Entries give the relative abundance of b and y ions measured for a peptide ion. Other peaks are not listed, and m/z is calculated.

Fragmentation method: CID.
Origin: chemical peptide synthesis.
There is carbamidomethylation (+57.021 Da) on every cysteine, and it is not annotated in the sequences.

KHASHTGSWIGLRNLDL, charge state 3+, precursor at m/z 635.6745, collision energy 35
[247.1288,5.73] [y2]
[266.1612,1.72] [b2]
[281.1483,0.79] [b5++]
[331.6721,1.51] [b6++]
[337.1983,1.73] [b3]
[360.1828,2.14] [b7++]
[360.2129,2.14] [y3]
[372.2242,0.76] [y6++]
[400.7349,1.52] [y7++]
[403.6988,2.10] [b8++]
[424.2303,2.79] [b4]
[457.2769,5.33] [y8++]
[474.2558,5.00] [y4]
[496.7385,25.73] [b9++]
[550.3166,5.48] [y9++]
[553.2805,93.21] [b10++]
[561.2892,19.25] [b5]
[581.7913,15.30] [b11++]
[593.8326,15.83] [y10++]
[622.3433,2.91] [y11++]
[630.3569,7.54] [y5]
[662.3369,1.64] [b6]
[672.8671,3.62] [y12++]
[716.3839,10.24] [b13++]
[719.3583,1.61] [b7]
[741.3966,2.72] [y13++]
[743.4410,11.23] [y6]
[773.4053,8.72] [b14++]
[784.9126,5.31] [y14++]
[800.4625,74.61] [y7]
[806.3904,2.65] [b8]
[820.4312,14.97] [y15++]
[829.9473,48.27] [b15++]
[887.4608,68.70] [b16++]
[888.9606,100.00] [y16++]
[913.5466,15.49] [y8]
[992.4697,3.53] [b9]
[1099.6259,1.98] [y9]
[1105.5537,1.15] [b10]
[1162.5752,0.08] [b11]
[1186.6578,1.16] [y10]
[1243.6793,1.92] [y11]
[1344.7271,0.26] [y12]
[1481.7859,0.07] [y13]
[1568.8180,0.07] [y14]

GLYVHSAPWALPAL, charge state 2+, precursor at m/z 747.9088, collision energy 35
[300.1918,39.94] [y3]
[334.1761,0.66] [b3]
[364.6899,0.16] [b7++]
[413.2163,14.78] [b8++]
[413.2758,14.78] [y4]
[433.2445,0.85] [b4]
[484.3130,1.58] [y5]
[506.2560,0.33] [b9++]
[531.7902,0.54] [y10++]
[541.7745,2.36] [b10++]
[570.3035,1.37] [b5]
[581.3244,1.26] [y11++]
[598.3166,16.60] [b11++]
[646.8430,9.26] [b12++]
[657.3355,1.46] [b6]
[662.8561,0.80] [y12++]
[670.3923,0.73] [y6]
[682.3615,43.73] [b13++]
[719.3981,4.12] [y13++]
[728.3726,11.05] [b7]
[767.4450,11.67] [y7]
[825.4254,1.24] [b8]
[838.4822,0.84] [y8]
[925.5142,1.09] [y9]
[1011.5047,5.09] [b9]
[1062.5731,1.11] [y10]
[1082.5417,24.01] [b10]
[1161.6415,0.73] [y11]
[1195.6259,100.00] [b11]
[1292.6786,0.19] [b12]
[1324.7048,0.14] [y12]
[1363.7157,0.65] [b13]

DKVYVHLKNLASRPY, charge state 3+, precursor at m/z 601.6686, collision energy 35
[182.0812,3.86] [y1]
[218.1212,0.18] [y3++]
[244.1292,3.26] [b2]
[279.1339,2.46] [y2]
[297.1557,1.74] [y5++]
[303.1683,0.33] [b5++]
[343.1976,5.28] [b3]
[371.6978,1.75] [b6++]
[428.2398,1.15] [b7++]
[435.2350,2.22] [y3]
[474.7667,4.53] [y8++]
[492.2873,9.18] [b8++]
[506.2609,1.72] [b4]
[522.2671,7.78] [y4]
[531.3087,7.00] [y9++]
[549.3087,4.66] [b9++]
[593.3042,36.99] [y5]
[605.3293,0.50] [b5]
[641.3693,7.06] [b11++]
[649.3724,4.24] [y11++]
[684.8853,2.10] [b12++]
[706.3882,100.00] [y6]
[730.9041,44.56] [y12++]
[742.3882,3.00] [b6]
[762.9359,2.58] [b13++]
[780.4383,53.42] [y13++]
[811.4623,1.96] [b14++]
[820.4312,11.68] [y7]
[844.4858,0.28] [y14++]
[855.4723,3.14] [b7]
[948.5261,3.70] [y8]
[983.5673,1.09] [b8]
[1061.6102,0.73] [y9]
[1198.6691,0.09] [y10]
[1281.7313,0.14] [b11]

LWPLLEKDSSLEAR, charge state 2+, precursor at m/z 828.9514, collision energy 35
[246.1561,1.70] [y2]
[300.1707,2.51] [b2]
[375.1987,0.59] [y3]
[389.1905,0.03] [y7++]
[397.2234,0.68] [b3]
[453.2380,2.33] [y8++]
[488.2827,0.67] [y4]
[498.2816,0.19] [b8++]
[510.3075,0.75] [b4]
[574.3013,2.77] [y10++]
[575.3148,1.71] [y5]
[585.3137,0.35] [b10++]
[623.3915,1.77] [b5]
[630.8433,0.97] [y11++]
[662.3468,5.52] [y6]
[679.3698,100.00] [y12++]
[706.3770,0.22] [b12++]
[752.4341,2.62] [b6]
[772.4094,4.57] [y13++]
[777.3737,8.25] [y7]
[880.5291,0.63] [b7]
[905.4687,7.86] [y8]
[995.5560,1.99] [b8]
[1034.5112,9.58] [y9]
[1082.5880,0.45] [b9]
[1147.5953,4.16] [y10]
[1169.6201,0.58] [b10]
[1260.6794,1.77] [y11]
[1282.7042,0.49] [b11]
[1357.7322,10.97] [y12]
[1411.7467,2.07] [b12]
[1482.7838,0.56] [b13]

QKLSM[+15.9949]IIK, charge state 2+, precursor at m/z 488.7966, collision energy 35
[147.1128,18.10] [y1]
[229.1421,0.62] [b4++]
[257.1608,2.53] [b2]
[260.1969,7.00] [y2]
[304.1778,0.75] [y5++]
[359.2018,1.13] [b6++]
[360.7198,5.38] [y6++]
[370.2449,12.28] [b3]
[373.2809,12.72] [y3]
[415.7439,12.18] [b7++]
[424.7673,20.52] [y7++]
[457.2769,92.38] [b4]
[520.3163,7.17] [y4]
[604.3123,2.96] [b5]
[607.3484,48.66] [y5]
[717.3964,5.00] [b6]
[720.4324,100.00] [y6]
[830.4804,26.86] [b7]
[848.5274,7.45] [y7]

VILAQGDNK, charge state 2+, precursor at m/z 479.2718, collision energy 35
[147.1128,0.50] [y1]
[213.1598,29.88] [b2]
[217.1057,0.04] [y4++]
[261.1557,4.75] [y2]
[281.1350,2.67] [y5++]
[316.6536,0.02] [y6++]
[326.2438,11.91] [b3]
[373.1956,14.65] [y7++]
[376.1827,1.42] [y3]
[397.2809,7.21] [b4]
[429.7376,1.51] [y8++]
[433.2041,10.41] [y4]
[525.3395,6.64] [b5]
[561.2627,12.77] [y5]
[582.3610,0.96] [b6]
[632.2998,28.49] [y6]
[697.3879,5.18] [b7]
[745.3839,100.00] [y7]
[811.4308,1.24] [b8]
[858.4680,1.64] [y8]

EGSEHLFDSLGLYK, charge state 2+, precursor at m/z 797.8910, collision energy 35
[274.1034,2.50] [b3]
[310.1761,12.41] [y2]
[398.2160,4.65] [y7++]
[403.1460,4.54] [b4]
[423.2602,7.04] [y3]
[458.1958,6.07] [b8++]
[480.2816,23.68] [y4]
[528.2922,3.84] [y9++]
[540.2049,21.26] [b5]
[558.2538,3.80] [b10++]
[586.7646,1.66] [b11++]
[593.3657,9.61] [y5]
[596.8217,22.46] [y10++]
[643.3066,10.68] [b12++]
[653.2889,51.71] [b6]
[661.3430,11.29] [y11++]
[680.3978,88.72] [y6]
[704.8590,26.22] [y12++]
[733.3698,70.12] [y13++]
[800.3574,3.01] [b7]
[915.3843,42.70] [b8]
[942.4931,100.00] [y8]
[1002.4163,17.31] [b9]
[1055.5771,65.77] [y9]
[1115.5004,5.30] [b10]
[1172.5219,7.48] [b11]
[1192.6361,30.52] [y10]
[1285.6060,22.06] [b12]
[1321.6787,1.80] [y11]
[1448.6692,22.05] [b13]
[1465.7322,4.28] [y13]

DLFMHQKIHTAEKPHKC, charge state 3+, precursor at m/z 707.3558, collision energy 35
[229.1183,6.99] [b2]
[271.1312,0.73] [y4++]
[307.1435,14.25] [y2]
[322.6467,2.83] [b5++]
[335.1787,1.12] [y5++]
[376.1867,18.97] [b3]
[435.2185,1.37] [y7++]
[444.2024,4.89] [y3]
[450.7234,1.08] [b7++]
[485.7424,6.86] [y8++]
[507.2272,8.34] [b4]
[507.2655,8.34] [b8++]
[541.2551,21.95] [y4]
[554.2719,14.77] [y9++]
[575.7949,21.72] [b9++]
[626.3188,24.60] [b10++]
[644.2861,24.52] [b5]
[661.8373,20.69] [b11++]
[669.3501,100.00] [y5]
[674.8613,28.61] [y11++]
[726.3586,16.08] [b12++]
[738.8906,14.60] [y12++]
[772.3447,14.23] [b6]
[790.4061,26.27] [b13++]
[798.3927,35.79] [y6]
[807.4201,70.26] [y13++]
[838.9325,5.41] [b14++]
[869.4298,25.66] [y7]
[872.9403,47.85] [y14++]
[900.4396,10.55] [b7]
[907.4620,54.59] [b15++]
[946.4745,34.52] [y15++]
[970.4775,30.40] [y8]
[971.5095,51.51] [b16++]
[1013.5237,8.08] [b8]
[1107.5364,7.33] [y9]
[1150.5826,5.08] [b9]
[1220.6205,2.15] [y10]
[1251.6302,0.61] [b10]
[1322.6674,0.76] [b11]
[1348.7155,1.28] [y11]
[1451.7100,1.33] [b12]
[1476.7740,0.06] [y12]
[1579.8049,0.77] [b13]

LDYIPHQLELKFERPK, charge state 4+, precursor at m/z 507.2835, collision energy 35
[147.1128,0.34] [y1]
[177.1079,0.03] [y4+++]
[226.1308,0.62] [y5+++]
[229.1183,19.84] [b2]
[244.1656,0.88] [y2]
[265.1583,0.23] [y4++]
[306.5237,0.36] [y7+++]
[338.6925,6.29] [y5++]
[349.5380,0.56] [y8+++]
[387.2326,0.95] [y9+++]
[392.1816,11.06] [b3]
[400.2667,1.93] [y3]
[402.7400,2.66] [y6++]
[429.9188,2.49] [y10+++]
[434.2216,3.83] [b7++]
[450.9187,6.51] [b11+++]
[459.2820,35.57] [y7++]
[475.6051,14.89] [y11+++]
[490.7636,5.54] [b8++]
[499.9415,2.07] [b12+++]
[505.2657,0.04] [b4]
[523.8033,1.40] [y8++]
[529.3093,3.12] [y4]
[545.6508,19.52] [y13+++]
[555.2849,4.35] [b9++]
[580.3453,2.44] [y9++]
[594.9894,3.60] [b14+++]
[602.3184,2.03] [b5]
[611.8270,1.78] [b10++]
[627.3403,3.59] [b15+++]
[638.3475,100.00] [y15+++]
[644.3746,14.48] [y10++]
[676.3777,12.82] [y5]
[712.9041,6.64] [y11++]
[739.3774,2.36] [b6]
[749.4086,0.39] [b12++]
[761.4304,91.26] [y12++]
[804.4727,1.08] [y6]
[817.9725,3.30] [y13++]
[867.4359,2.04] [b7]
[899.5042,0.40] [y14++]
[917.5567,1.21] [y7]
[940.5069,0.03] [b15++]
[980.5200,0.20] [b8]
[1046.5994,0.40] [y8]
[1109.5626,0.52] [b9]
[1159.6833,0.18] [y9]
[1222.6466,0.35] [b10]
[1287.7419,0.13] [y10]

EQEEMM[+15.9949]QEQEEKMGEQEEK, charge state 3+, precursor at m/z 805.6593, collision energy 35
[258.1085,1.26] [b2]
[267.1319,0.14] [y4++]
[276.1554,0.97] [y2]
[331.6532,1.22] [y5++]
[360.1639,0.22] [y6++]
[387.1510,1.60] [b3]
[405.1980,3.21] [y3]
[489.7317,4.76] [y8++]
[516.1936,2.51] [b4]
[533.2566,4.46] [y4]
[554.2530,3.07] [y9++]
[618.7743,4.57] [y10++]
[647.2341,1.78] [b5]
[662.2991,4.86] [y5]
[682.8035,14.17] [y11++]
[719.3206,9.06] [y6]
[783.3083,8.32] [b12++]
[794.2695,10.28] [b6]
[848.8286,1.51] [b13++]
[850.3611,4.95] [y7]
[877.3393,1.79] [b14++]
[884.8718,100.00] [y14++]
[922.3281,0.16] [b7]
[941.8606,6.37] [b15++]
[950.3921,79.05] [y15++]
[978.4561,1.46] [y8]
[1014.9134,46.26] [y16++]
[1051.3707,0.12] [b8]
[1070.4113,9.23] [b17++]
[1079.4347,41.16] [y17++]
[1107.4987,0.70] [y9]
[1179.4293,0.19] [b9]
[1236.5413,0.58] [y10]
[1308.4718,0.13] [b10]
[1364.5999,0.16] [y11]
[1882.7140,0.16] [b15]

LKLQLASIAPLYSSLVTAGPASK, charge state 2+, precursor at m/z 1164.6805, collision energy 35
[355.2704,1.38] [b3]
[402.2347,1.81] [y4]
[459.2562,4.26] [y5]
[483.3289,1.69] [b4]
[509.2824,0.37] [y11++]
[530.2933,2.73] [y6]
[574.8737,0.06] [b11++]
[590.8140,0.20] [y12++]
[596.4130,2.44] [b5]
[631.3409,12.06] [y7]
[647.3561,0.14] [y13++]
[667.4501,9.75] [b6]
[730.4094,4.52] [y8]
[731.4010,1.51] [y15++]
[743.4374,0.95] [b14++]
[754.4822,7.59] [b7]
[831.4590,1.22] [y17++]
[843.4935,1.49] [y9]
[849.5137,6.52] [b16++]
[867.5662,32.76] [b8]
[923.5197,0.34] [y19++]
[930.5255,4.28] [y10]
[935.5560,0.80] [b18++]
[938.6033,47.09] [b9]
[964.0668,0.48] [b19++]
[987.5490,1.12] [y20++]
[1012.5931,0.43] [b20++]
[1017.5575,8.81] [y11]
[1035.6561,1.92] [b10]
[1044.0909,0.93] [y21++]
[1048.1117,0.39] [b21++]
[1148.7401,4.76] [b11]
[1180.6208,5.64] [y12]
[1293.7048,2.16] [y13]
[1311.8035,4.91] [b12]
[1390.7577,100.00] [y14]
[1398.8356,1.25] [b13]
[1461.7948,82.62] [y15]
[1485.8676,0.61] [b14]
[1574.8788,12.41] [y16]
[1598.9517,2.64] [b15]
[1661.9109,20.58] [y17]
[1698.0200,9.12] [b16]
[1732.9480,12.79] [y18]
[1799.0677,2.24] [b17]
[1846.0320,3.79] [y19]
[1870.1049,4.86] [b18]
[1927.1262,2.65] [b19]
[1974.0906,0.86] [y20]

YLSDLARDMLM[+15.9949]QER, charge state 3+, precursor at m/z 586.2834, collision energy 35
[175.1190,0.28] [y1]
[277.1547,12.71] [b2]
[290.1314,0.31] [y4++]
[304.1616,0.57] [y2]
[346.6734,0.96] [y5++]
[364.1867,1.62] [b3]
[410.2216,0.80] [b7++]
[412.1937,0.81] [y6++]
[432.2201,2.62] [y3]
[467.7351,0.87] [b8++]
[479.2137,1.61] [b4]
[533.2553,1.76] [b9++]
[547.7577,2.72] [y8++]
[579.2555,6.13] [y4]
[583.2762,0.42] [y9++]
[589.7974,0.32] [b10++]
[592.2977,0.44] [b5]
[639.8183,8.00] [y10++]
[663.3151,2.43] [b11++]
[663.3348,2.43] [b6]
[692.3396,2.67] [y5]
[697.3318,10.94] [y11++]
[727.3444,1.52] [b12++]
[740.8478,100.00] [y12++]
[791.8657,1.34] [b13++]
[797.3898,7.21] [y13++]
[819.4359,0.73] [b7]
[823.3801,1.30] [y6]
[934.4629,0.59] [b8]
[938.4070,0.56] [y7]
[1065.5034,0.87] [b9]
[1178.5874,0.12] [b10]
[1278.6293,0.06] [y10]
[1325.6228,0.11] [b11]

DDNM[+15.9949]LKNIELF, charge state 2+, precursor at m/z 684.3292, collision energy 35
[231.0612,0.07] [b2]
[279.1703,10.49] [y2]
[345.1041,0.27] [b3]
[367.1629,0.07] [b6++]
[382.2211,0.02] [y6++]
[408.2129,2.86] [y3]
[424.1844,0.26] [b7++]
[480.7264,2.29] [b8++]
[492.1395,2.26] [b4]
[512.2808,0.06] [y8++]
[521.2970,0.51] [y4]
[545.2477,25.39] [b9++]
[601.7897,100.00] [b10++]
[605.2236,6.56] [b5]
[635.3399,1.88] [y5]
[733.3185,3.29] [b6]
[763.4349,5.15] [y6]
[847.3615,2.85] [b7]
[876.5189,1.78] [y7]
[960.4455,12.55] [b8]
[1023.5543,0.57] [y8]
[1089.4882,39.75] [b9]
[1137.5973,0.06] [y9]
[1202.5721,5.73] [b10]